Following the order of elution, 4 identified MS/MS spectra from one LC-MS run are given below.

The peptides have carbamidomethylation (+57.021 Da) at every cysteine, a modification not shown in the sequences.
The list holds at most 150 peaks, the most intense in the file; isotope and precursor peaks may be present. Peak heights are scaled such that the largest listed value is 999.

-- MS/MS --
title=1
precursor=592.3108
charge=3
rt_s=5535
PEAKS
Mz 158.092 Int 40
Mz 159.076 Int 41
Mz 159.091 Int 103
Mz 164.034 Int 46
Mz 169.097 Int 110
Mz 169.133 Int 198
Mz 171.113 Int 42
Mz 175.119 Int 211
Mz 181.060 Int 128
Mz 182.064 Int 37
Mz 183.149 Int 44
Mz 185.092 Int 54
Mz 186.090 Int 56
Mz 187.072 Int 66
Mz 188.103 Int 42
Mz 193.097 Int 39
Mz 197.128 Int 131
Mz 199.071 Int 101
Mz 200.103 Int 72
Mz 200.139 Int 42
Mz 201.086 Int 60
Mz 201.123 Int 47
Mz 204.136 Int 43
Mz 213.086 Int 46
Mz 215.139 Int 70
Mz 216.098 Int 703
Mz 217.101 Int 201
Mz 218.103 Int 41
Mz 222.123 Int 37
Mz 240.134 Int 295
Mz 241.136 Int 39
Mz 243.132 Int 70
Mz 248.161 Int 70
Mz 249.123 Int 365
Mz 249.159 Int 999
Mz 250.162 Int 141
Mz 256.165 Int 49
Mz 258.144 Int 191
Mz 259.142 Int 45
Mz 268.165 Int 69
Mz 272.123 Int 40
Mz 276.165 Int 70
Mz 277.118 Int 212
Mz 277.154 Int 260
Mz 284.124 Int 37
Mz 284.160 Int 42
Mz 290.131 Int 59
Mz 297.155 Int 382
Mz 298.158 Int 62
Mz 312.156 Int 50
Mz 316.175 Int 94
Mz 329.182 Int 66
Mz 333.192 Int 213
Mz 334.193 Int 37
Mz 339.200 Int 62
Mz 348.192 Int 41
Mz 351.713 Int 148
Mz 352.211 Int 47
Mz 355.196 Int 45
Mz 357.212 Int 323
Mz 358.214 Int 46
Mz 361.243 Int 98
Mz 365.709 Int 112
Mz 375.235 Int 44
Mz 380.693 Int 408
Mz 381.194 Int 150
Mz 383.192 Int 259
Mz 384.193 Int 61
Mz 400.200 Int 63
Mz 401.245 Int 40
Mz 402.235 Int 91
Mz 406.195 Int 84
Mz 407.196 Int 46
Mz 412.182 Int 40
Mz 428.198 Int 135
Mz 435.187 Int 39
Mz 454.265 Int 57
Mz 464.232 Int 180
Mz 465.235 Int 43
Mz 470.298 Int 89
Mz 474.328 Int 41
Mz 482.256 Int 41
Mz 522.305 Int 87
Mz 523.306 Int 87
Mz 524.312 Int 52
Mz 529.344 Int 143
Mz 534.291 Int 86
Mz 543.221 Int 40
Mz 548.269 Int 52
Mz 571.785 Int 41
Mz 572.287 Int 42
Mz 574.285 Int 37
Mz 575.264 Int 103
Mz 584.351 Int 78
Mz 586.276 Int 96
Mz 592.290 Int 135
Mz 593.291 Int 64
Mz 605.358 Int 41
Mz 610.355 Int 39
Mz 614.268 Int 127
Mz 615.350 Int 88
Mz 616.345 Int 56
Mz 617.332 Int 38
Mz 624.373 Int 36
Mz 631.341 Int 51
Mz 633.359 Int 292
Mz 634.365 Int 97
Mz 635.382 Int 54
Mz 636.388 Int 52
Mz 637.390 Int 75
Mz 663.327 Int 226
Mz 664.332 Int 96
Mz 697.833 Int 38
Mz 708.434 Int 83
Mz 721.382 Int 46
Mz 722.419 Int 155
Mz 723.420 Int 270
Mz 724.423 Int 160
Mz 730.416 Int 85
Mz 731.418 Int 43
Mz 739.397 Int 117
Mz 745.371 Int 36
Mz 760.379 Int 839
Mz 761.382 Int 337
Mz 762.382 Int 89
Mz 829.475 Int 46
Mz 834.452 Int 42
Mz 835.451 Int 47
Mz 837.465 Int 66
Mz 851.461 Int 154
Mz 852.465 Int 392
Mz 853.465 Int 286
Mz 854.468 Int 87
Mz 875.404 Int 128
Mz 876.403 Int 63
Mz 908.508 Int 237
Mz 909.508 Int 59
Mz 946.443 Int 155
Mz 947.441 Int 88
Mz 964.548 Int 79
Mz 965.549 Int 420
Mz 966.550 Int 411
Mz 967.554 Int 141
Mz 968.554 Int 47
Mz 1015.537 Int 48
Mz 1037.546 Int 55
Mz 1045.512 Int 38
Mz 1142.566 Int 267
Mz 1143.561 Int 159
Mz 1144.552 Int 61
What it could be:
* YIEKVPVADPAQMWK (confident)
Backbone bonds with an ion: 11 of 14
Protein's organism: Ruegeria pomeroyi
Order taken from the database: Y1-I2, A11-Q12, W14-K15
Labelled peaks:
mz,ion
159.091,Imm-W
249.159,a2
250.162,a2 M+1
259.142,b2-H2O
268.165,internal-PVA
277.154,b2
284.124,internal-ADP
297.155,internal-PAQ
298.158,internal-PAQ M+1
333.192,y2
334.193,y2 M+1
339.200,internal-EKV-H2O
357.212,internal-EKV
358.214,internal-EKV M+1
365.709,b6++
380.693,y6++
381.194,y6++ M+1
383.192,internal-PVAD
384.193,internal-PVAD M+1
406.195,b3
407.196,b3 M+1
412.182,internal-DPAQ
428.198,internal-PAQM
454.265,internal-EKVP
464.232,y3
465.235,y3 M+1
470.298,internal-IEKV
534.291,b4
571.785,y10++
572.287,y10++ M+1
575.264,y4-NH3
615.350,b5-H2O
633.359,b5
634.365,b5 M+1
663.327,y5
664.332,y5 M+1
730.416,b6
731.418,b6 M+1
760.379,y6
761.382,y6 M+1
762.382,y6 M+2
829.475,b7
875.404,y7
876.403,y7 M+1
946.443,y8
947.441,y8 M+1
1015.537,b9
1045.512,y9
1142.566,y10
1143.561,y10 M+1

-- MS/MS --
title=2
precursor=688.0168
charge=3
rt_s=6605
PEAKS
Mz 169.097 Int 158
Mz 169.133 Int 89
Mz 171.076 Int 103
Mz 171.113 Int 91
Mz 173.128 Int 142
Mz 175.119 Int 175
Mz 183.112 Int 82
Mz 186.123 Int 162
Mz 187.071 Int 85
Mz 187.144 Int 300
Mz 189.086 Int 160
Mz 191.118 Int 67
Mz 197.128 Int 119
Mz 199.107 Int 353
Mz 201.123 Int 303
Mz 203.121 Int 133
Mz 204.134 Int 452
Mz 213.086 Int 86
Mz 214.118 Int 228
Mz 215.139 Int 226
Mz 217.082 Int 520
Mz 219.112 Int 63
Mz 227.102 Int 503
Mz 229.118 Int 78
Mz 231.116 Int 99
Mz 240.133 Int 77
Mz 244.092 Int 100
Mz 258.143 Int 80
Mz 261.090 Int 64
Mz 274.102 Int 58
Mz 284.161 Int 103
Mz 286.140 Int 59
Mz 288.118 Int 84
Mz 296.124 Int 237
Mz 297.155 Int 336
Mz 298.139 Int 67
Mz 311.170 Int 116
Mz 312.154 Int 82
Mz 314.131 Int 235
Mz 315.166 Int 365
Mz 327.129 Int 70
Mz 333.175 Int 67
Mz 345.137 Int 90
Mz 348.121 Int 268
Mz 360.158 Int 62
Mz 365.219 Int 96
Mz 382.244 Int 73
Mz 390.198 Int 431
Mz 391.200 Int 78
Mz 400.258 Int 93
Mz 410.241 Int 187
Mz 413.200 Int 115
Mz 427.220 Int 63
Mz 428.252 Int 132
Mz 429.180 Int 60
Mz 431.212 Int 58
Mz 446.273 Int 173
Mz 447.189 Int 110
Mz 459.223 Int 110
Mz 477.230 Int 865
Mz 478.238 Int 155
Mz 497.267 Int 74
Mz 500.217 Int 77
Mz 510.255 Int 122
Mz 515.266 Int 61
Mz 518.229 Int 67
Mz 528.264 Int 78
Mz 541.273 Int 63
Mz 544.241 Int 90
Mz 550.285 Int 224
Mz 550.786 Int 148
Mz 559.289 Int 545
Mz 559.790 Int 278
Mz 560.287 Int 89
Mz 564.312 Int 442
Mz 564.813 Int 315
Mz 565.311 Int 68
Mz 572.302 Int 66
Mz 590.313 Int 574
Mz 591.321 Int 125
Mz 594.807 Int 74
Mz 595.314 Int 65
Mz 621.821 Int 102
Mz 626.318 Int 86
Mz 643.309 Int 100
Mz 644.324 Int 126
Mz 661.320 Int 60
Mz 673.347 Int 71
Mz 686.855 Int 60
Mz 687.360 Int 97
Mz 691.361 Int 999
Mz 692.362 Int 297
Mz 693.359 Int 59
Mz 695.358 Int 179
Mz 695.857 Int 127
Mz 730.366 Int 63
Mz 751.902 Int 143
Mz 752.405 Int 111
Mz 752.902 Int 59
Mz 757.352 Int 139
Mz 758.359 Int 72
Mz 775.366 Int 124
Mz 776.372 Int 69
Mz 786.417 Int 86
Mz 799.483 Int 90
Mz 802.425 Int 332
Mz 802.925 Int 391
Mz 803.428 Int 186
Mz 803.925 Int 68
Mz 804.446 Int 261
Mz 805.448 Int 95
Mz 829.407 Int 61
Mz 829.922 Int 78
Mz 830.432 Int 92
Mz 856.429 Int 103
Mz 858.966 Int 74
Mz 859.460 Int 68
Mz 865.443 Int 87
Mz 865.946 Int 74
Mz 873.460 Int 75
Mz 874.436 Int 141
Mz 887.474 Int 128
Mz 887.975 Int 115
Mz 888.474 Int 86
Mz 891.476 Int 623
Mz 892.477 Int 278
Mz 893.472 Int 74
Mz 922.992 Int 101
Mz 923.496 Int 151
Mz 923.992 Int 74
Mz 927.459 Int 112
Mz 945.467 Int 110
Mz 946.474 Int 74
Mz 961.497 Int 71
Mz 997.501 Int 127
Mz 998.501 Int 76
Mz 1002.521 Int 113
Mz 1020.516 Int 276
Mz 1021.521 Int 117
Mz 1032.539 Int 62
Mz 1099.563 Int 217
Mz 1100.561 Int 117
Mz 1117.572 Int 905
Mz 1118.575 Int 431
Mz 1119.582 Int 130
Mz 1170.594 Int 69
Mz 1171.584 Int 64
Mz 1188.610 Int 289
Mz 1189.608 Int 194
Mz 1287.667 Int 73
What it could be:
* GGVTLSEMVAPESLTLSGEGK (confident)
Backbone bonds with an ion: 16 of 20
Protein's organism: Ruegeria pomeroyi
Order taken from the database: G1-V3, S6-E7, G20-K21
Labelled peaks:
mz,ion
169.097,internal-AP
171.113,internal-VA
173.128,internal-VT-CO
183.112,internal-VT-H2O
186.123,a3
187.071,internal-GE
187.144,internal-TL-CO
189.086,internal-SE-CO
197.128,internal-TL-H2O
199.107,internal-PE-CO
201.123,internal-VT
203.121,internal-MV-CO
204.134,y2
214.118,b3
215.139,internal-TL
217.082,internal-SE
227.102,internal-PE
231.116,internal-MV
240.133,internal-GVT-H2O
244.092,internal-GEG
258.143,internal-GVT
261.090,internal-EM
274.102,internal-SGE
297.155,b4-H2O
298.139,internal-APE
315.166,b4
333.175,y3
348.121,internal-SEM
360.158,internal-EMV
390.198,y4
391.200,y4 M+1
400.258,a5
410.241,b5-H2O
427.220,internal-PESL
428.252,b5
431.212,internal-TLSE
447.189,internal-SEMV
459.223,y5-H2O
477.230,y5
478.238,y5 M+1
497.267,b6-H2O
528.264,internal-PESLT
550.285,y11-H2O++
550.786,y11-H2O++ M+1
559.289,y11++
559.790,y11++ M+1
560.287,y11++ M+2
572.302,y6-H2O
590.313,y6
591.321,y6 M+1
594.807,y12++
595.314,y12++ M+1
626.318,b7-H2O
644.324,b7
673.347,y7-H2O
691.361,y7
692.362,y7 M+1
693.359,y7 M+2
757.352,b8-H2O
758.359,b8-H2O M+1
775.366,b8
776.372,b8 M+1
804.446,y8
805.448,y8 M+1
856.429,b9-H2O
865.443,y17-H2O++
865.946,y17-H2O++ M+1
873.460,y9-H2O
874.436,b9
891.476,y9
892.477,y9 M+1
927.459,b10-H2O
945.467,b10
946.474,b10 M+1
1020.516,y10
1021.521,y10 M+1
1099.563,y11-H2O
1100.561,y11-H2O M+1
1117.572,y11
1118.575,y11 M+1
1119.582,y11 M+2
1170.594,y12-H2O
1188.610,y12
1189.608,y12 M+1
1287.667,y13

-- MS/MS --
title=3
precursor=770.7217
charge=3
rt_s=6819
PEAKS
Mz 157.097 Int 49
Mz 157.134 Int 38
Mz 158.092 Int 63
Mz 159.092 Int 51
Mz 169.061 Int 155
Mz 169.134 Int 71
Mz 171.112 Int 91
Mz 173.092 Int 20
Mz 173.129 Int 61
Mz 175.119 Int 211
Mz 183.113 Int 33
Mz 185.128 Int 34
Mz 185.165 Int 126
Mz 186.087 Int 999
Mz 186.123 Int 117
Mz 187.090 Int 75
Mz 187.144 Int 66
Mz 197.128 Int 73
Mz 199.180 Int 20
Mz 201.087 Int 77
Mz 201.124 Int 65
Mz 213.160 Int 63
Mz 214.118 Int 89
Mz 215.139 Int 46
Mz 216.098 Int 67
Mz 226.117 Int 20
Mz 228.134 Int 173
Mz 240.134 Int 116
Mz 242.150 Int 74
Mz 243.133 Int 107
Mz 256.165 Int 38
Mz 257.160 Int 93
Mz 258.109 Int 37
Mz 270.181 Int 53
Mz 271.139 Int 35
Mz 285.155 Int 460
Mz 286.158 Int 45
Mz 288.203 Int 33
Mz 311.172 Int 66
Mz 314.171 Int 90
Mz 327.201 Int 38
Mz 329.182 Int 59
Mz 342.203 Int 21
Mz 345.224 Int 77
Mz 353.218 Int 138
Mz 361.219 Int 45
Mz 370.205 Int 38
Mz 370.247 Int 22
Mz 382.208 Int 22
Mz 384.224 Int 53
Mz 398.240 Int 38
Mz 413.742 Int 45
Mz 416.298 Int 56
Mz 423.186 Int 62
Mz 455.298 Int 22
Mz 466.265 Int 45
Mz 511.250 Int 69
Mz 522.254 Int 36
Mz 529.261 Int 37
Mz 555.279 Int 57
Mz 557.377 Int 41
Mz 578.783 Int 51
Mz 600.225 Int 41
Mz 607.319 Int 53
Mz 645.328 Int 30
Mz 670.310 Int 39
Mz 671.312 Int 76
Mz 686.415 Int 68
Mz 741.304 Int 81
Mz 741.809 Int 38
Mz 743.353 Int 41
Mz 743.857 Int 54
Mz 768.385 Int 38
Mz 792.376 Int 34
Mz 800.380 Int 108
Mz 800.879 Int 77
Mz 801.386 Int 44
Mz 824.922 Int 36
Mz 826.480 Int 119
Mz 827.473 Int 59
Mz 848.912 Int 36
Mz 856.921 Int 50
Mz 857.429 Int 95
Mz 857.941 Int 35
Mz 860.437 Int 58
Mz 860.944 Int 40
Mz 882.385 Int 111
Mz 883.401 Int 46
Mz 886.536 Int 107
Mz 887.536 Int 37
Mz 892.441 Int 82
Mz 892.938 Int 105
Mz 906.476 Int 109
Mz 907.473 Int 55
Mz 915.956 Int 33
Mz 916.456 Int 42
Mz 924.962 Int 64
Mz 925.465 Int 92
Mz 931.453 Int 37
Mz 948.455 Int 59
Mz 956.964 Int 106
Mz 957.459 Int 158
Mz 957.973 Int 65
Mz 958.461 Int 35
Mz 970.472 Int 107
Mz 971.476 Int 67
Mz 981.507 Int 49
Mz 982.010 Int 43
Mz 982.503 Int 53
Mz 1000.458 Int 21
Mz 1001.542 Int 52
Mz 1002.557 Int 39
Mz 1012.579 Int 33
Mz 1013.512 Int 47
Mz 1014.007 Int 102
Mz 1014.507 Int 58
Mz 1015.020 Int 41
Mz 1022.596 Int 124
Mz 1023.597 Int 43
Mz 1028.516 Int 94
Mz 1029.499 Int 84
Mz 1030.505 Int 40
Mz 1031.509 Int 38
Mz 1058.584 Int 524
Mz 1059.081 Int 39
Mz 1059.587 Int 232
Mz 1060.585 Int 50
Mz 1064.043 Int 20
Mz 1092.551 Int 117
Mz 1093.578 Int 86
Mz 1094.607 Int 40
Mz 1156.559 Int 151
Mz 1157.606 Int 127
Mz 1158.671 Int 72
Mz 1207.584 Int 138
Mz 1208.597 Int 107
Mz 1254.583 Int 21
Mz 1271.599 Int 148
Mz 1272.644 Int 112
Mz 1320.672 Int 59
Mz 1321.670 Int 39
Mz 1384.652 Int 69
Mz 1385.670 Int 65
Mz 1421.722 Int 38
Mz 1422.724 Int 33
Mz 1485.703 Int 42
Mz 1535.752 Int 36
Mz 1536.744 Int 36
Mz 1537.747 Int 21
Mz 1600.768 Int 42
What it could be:
* ANVIEALNTIDWGNKYM(ox)SVR (confident)
Backbone bonds with an ion: 14 of 19
Protein's organism: Ruegeria pomeroyi
Order taken from the database: A1-N2, G13-K15, Y16-M17, S18-V19
Labelled peaks:
mz,ion
158.092,a2
159.092,Imm-W
169.061,b2-NH3
175.119,y1
186.087,b2
187.090,b2 M+1
257.160,a3
285.155,b3
286.158,b3 M+1
311.172,internal-LNT-H2O
314.171,internal-IEA
327.201,internal-NVI
329.182,internal-LNT
342.203,internal-VIE
361.219,y3
370.247,a4
398.240,b4
578.783,y9++
607.319,y5-CH4SO
671.312,y5
743.353,y12++
743.857,y12++ M+1
768.385,y13-CH4SO++
800.380,y13++
800.879,y13++ M+1
801.386,y13++ M+2
824.922,y14-CH4SO++
856.921,y14++
857.429,y14++ M+1
860.437,y15-CH4SO++
860.944,y15-CH4SO++ M+1
892.441,y15++
892.938,b16-H2O++
906.476,y8-CH4SO
907.473,y8-CH4SO M+1
924.962,y16-CH4SO++
925.465,y16-CH4SO++ M+1
948.455,y16-NH3++
956.964,y16++
957.459,y16++ M+1
970.472,y8
971.476,y8 M+1
981.507,y17-CH4SO++
982.010,y17-CH4SO++ M+1
982.503,y17-CH4SO++ M+2
1013.512,y17++
1014.007,y17++ M+1
1014.507,y17++ M+2
1092.551,y9-CH4SO
1156.559,y9
1207.584,y10-CH4SO
1208.597,y10-CH4SO M+1
1271.599,y10
1320.672,y11-CH4SO
1321.670,y11-CH4SO M+1
1384.652,y11
1421.722,y12-CH4SO
1422.724,y12-CH4SO M+1
1485.703,y12
1535.752,y13-CH4SO
1536.744,y13-CH4SO M+1
1537.747,y13-CH4SO M+2

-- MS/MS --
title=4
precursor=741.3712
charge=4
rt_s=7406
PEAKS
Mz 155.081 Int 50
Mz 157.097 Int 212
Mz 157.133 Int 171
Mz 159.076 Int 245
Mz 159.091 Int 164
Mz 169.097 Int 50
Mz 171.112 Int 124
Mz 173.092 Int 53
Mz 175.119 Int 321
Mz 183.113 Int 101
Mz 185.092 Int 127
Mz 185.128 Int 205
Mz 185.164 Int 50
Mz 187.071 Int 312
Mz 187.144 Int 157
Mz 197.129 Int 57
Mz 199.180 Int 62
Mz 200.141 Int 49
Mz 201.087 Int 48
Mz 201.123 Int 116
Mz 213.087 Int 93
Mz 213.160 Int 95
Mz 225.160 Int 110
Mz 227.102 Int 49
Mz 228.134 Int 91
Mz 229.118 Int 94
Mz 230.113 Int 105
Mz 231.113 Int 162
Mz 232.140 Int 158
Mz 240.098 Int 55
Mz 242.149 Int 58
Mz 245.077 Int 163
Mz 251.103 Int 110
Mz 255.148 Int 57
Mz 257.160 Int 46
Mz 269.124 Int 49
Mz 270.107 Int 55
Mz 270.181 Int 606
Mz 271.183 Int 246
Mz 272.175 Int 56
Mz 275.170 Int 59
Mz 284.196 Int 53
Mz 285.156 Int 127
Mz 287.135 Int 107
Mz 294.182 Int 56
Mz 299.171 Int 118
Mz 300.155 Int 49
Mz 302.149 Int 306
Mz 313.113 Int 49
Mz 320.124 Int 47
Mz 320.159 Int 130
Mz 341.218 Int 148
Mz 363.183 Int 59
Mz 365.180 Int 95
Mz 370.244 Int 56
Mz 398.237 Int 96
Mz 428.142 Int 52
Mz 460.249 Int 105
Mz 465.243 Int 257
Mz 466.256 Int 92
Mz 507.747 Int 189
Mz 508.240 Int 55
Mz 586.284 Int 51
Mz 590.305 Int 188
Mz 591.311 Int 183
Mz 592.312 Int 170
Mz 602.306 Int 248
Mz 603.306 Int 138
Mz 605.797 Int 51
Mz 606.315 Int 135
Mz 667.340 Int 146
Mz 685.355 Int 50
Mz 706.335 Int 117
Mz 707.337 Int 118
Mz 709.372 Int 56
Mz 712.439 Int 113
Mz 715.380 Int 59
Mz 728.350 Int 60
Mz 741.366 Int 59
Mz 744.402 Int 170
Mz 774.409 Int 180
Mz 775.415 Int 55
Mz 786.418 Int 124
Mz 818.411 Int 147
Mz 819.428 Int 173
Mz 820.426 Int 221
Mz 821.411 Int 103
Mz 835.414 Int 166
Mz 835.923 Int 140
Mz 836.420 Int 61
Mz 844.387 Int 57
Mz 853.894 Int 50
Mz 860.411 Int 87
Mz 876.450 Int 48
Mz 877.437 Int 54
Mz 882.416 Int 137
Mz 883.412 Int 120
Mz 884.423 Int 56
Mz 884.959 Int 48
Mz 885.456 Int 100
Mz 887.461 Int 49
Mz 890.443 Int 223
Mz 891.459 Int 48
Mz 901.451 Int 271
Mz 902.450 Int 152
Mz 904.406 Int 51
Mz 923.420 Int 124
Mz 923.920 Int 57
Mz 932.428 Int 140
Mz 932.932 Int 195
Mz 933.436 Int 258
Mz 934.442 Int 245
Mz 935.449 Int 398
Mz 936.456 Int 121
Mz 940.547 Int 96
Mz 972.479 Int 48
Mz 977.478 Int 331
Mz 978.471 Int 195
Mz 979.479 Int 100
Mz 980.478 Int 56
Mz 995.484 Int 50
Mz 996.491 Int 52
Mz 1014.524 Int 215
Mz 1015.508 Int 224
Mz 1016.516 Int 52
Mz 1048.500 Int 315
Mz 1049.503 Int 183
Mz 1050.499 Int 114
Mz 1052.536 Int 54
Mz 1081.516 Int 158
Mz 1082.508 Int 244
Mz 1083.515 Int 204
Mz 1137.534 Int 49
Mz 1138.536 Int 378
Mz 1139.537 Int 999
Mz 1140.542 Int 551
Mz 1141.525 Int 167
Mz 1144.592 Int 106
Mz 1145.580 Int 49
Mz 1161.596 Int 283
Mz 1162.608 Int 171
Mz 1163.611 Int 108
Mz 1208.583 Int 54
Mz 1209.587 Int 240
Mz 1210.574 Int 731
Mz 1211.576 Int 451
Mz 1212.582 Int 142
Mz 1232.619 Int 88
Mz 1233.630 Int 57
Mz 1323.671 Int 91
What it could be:
* GETQGLVVTTLGTGDDEQFIDALHGNFK (probable)
Backbone bonds with an ion: 13 of 27
Protein's organism: Ruegeria pomeroyi
Order taken from the database: G1-E2, T3-L6, V8-T9, T10-L11, G12-Q18, G25-N26, F27-K28
Labelled peaks:
mz,ion
159.076,a2
187.071,b2
269.124,internal-TQG-H2O
270.107,b3-H2O
270.181,internal-GLV
271.183,internal-GLV M+1
287.135,internal-TQG
294.182,y2
299.171,internal-QGL
300.155,internal-IDA
398.237,internal-QGLV
465.243,y4
586.284,b6
602.306,y5
603.306,y5 M+1
667.340,b7-H2O
685.355,b7
715.380,y6
741.366,prec++++
786.418,y7
844.387,y15-H2O++
885.456,b9
901.451,y8
902.450,y8 M+1
923.420,y17-H2O++
923.920,y17-H2O++ M+1
932.428,y17++
932.932,y17++ M+1
933.436,y17++ M+2
1014.524,y9
1081.516,y20-NH3++
1139.537,y21++
1144.592,y10-NH3
1161.596,y10
1162.608,y10 M+1
1163.611,y10 M+2
Probably mixed in: FTALASGEVDMLAR/2 at m/z 740.87, with y1 175.119, b3 320.159, b6 591.311, y10 1048.500, y12 1232.619

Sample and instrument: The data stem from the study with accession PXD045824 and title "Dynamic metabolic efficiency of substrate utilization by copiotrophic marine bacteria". The study's record names Alteromonas macleodii and Ruegeria pomeroyi DSS-3. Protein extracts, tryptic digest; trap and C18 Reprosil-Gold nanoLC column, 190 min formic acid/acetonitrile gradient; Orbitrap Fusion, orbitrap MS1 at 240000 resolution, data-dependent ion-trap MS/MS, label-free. Sample conditions: strain: DSS-3; material: cells; medium: acetate. Peptides were produced with trypsin as the protease. The instrument in this experiment was Orbitrap Fusion.